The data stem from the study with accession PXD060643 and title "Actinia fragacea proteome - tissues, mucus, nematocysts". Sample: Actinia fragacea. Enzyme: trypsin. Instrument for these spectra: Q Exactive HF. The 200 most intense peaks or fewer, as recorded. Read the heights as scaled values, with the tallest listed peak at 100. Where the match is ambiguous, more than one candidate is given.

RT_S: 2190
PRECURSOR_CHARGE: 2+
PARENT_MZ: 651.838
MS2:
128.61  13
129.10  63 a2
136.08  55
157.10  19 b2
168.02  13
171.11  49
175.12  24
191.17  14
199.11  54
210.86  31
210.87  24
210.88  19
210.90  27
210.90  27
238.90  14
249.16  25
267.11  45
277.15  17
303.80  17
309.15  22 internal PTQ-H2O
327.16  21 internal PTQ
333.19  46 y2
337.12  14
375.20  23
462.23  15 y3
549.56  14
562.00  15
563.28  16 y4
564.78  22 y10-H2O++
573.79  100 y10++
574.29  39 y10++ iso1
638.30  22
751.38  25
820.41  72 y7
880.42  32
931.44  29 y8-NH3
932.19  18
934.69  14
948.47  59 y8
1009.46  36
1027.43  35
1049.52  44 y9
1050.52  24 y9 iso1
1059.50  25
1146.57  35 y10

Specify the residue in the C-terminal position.
Lysine, written K.

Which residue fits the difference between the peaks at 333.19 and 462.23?
A difference of 129.04 is observed; it matches glutamate (E), residue mass 129.04.

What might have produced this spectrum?
GVPTQSGITEWK, probability 99%

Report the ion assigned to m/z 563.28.
It is y4 at m/z 563.28: the last 4 residues (TEWK), charge 1+.